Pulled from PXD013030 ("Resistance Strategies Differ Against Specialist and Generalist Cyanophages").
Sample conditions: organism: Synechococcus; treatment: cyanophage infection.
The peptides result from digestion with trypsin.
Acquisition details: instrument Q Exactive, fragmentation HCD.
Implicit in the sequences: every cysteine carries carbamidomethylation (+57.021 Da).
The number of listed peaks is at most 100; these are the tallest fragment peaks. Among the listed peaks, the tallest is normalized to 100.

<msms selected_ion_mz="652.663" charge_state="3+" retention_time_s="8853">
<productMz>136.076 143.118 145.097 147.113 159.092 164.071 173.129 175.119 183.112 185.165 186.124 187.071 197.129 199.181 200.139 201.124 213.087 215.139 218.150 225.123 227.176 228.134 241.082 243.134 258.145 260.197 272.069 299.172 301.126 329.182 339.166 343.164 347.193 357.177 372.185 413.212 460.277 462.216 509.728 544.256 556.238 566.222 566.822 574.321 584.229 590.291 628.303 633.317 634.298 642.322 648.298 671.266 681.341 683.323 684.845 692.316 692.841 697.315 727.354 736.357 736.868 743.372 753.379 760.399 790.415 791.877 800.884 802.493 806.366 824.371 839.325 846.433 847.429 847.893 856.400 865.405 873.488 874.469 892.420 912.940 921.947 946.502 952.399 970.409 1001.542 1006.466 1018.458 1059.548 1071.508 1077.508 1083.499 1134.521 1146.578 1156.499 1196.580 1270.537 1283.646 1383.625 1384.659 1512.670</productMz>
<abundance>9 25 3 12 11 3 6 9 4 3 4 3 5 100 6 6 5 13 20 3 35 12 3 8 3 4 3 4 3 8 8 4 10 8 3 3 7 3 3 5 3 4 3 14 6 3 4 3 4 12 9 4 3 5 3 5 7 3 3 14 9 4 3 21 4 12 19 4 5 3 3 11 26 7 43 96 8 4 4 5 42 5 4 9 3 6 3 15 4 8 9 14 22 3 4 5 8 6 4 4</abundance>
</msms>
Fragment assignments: [(147.113, "y1 +K"), (218.150, "y2 +A"), (347.193, "y3 +E"), (460.277, "y4 +L"), (574.321, "y5 +N"), (760.399, "y6 +W"), (873.488, "y7 +I"), (1059.548, "y9 +GE"), (1146.578, "y10 +S"), (1283.646, "y11 +H"), (642.322, "y11++"), (692.841, "y12++ +T"), (736.357, "y13++ +S"), (800.884, "y14++ +E"), (865.405, "y15++ +E"), (921.947, "y16++ +L"), (227.176, "b2 +LL"), (1083.499, "b10"), (1196.580, "b11 +I"), (200.139, "y2-H2O"), (201.124, "y2-NH3"), (329.182, "y3-H2O"), (743.372, "y6-NH3"), (633.317, "y11-H2O++"), (727.354, "y13-H2O++"), (791.877, "y14-H2O++"), (856.400, "y15-H2O++"), (912.940, "y16-H2O++"), (199.181, "a2"), (187.071, "internal GE"), (215.139, "internal LE-CO"), (225.123, "internal LE-H2O"), (228.134, "internal NL"), (243.134, "internal LE"), (339.166, "internal NLE-H2O"), (357.177, "internal NLE"), (159.092, "Imm-W")]
Proposed peptide: LLEESTHSGEIWNLEAK, 99%
Monoisotopic mass: 1954.9636 Da; Share of listed intensity explained: 65%; Neutral mass: 1954.967 Da; Stretches of unproven order: G9-E10